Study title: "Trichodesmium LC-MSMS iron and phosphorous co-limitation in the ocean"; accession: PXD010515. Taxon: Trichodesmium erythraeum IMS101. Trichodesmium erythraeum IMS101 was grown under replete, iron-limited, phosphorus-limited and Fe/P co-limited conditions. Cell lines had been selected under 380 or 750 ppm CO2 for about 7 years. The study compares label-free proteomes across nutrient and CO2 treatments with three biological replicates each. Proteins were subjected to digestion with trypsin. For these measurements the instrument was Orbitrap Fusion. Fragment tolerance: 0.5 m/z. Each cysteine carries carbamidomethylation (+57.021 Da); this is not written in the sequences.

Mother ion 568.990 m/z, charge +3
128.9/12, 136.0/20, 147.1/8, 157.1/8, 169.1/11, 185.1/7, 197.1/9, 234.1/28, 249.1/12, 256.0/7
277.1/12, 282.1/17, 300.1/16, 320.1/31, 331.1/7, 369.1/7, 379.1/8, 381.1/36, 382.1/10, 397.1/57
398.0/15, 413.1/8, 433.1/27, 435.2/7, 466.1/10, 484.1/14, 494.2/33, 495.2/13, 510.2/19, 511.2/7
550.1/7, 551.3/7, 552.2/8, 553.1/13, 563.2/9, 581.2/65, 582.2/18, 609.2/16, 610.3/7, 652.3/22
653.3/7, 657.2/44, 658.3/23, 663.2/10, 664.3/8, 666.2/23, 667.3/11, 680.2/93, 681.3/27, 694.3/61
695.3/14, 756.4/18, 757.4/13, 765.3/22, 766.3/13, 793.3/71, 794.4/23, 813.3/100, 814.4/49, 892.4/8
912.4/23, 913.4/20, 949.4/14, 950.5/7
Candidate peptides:
1. VPPSDLALVGVYLFSK, 0.99
Elemental formula: C82H129N17O22
Theoretical neutral mass: 1703.9498 Da
Share of listed intensity explained: 62%
Bond coverage: 10 of 15
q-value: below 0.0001
Source protein: Glucose-1-phosphate thymidyltransferase (Tery_1537, Q115K6)
Location: 162-177
Peak annotations: 136.0 (imm. Y) | 147.1 (y1) | 169.1 (a2) | 197.1 (b2) | 234.1 (y2) | 381.1 (y3 or b4) | 397.1 (b8^2+) | 466.1 (b10-H2O^2+) | 494.2 (y4) | 495.2 (y4 isotope) | 563.2 (precursor-H2O^3+) | 581.2 (a6) | 609.2 (b6) | 610.3 (b6 isotope) | 652.3 (a7) | 657.2 (y5) | 658.3 (y5 isotope) | 680.2 (b7) | 681.3 (b7 isotope) | 756.4 (y6) | 793.3 (b8) | 794.4 (b8 isotope) | 813.3 (y7) | 814.4 (y7 isotope) | 892.4 (b9) | 912.4 (y8) | 949.4 (b10) | 950.5 (b10 isotope)